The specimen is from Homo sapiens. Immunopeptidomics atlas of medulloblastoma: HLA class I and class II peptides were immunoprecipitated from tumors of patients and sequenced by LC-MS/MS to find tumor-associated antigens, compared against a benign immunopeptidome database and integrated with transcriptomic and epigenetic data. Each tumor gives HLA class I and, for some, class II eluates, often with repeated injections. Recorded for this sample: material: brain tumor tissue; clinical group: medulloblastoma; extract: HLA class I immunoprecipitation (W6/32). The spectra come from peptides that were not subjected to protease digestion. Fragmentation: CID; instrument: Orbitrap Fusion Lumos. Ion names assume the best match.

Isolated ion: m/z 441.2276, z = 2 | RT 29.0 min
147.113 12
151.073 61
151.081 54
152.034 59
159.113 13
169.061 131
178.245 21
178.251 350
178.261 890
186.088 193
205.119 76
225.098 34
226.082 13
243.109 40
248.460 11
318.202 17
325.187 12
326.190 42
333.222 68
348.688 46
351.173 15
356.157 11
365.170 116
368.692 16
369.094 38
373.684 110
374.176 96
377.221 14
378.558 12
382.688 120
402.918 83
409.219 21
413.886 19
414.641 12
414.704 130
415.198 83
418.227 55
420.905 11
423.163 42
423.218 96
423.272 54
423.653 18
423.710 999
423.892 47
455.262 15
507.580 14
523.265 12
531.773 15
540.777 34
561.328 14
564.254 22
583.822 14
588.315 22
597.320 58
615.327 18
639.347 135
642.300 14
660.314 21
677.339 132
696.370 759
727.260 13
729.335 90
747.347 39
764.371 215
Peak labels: 205.12 (y2 +SV), 318.20 (y3 +L), 455.26 (y4 +H), 639.35 (y6 +PS), 696.37 (y7 +G), 348.69 (y7^2), 186.09 (b2 +GQ), 243.11 (b3 +G), 564.25 (b6 +PSH), 677.34 (b7 +L), 764.37 (b8 +S), 382.69 (b8^2), 169.06 (b2-17), 225.10 (b3-18), 226.08 (b3-17), 660.31 (b7-17), 747.35 (b8-17), 373.68 (b8-18^2), 374.18 (b8-17^2)
Likeliest peptide: GQGPSHLSV - secure
Modifications: none
Formula: C37H60N12O13
Error: +0.4 ppm
Backbone bonds with an ion: 6 of 8
Observed mass: 880.441 Da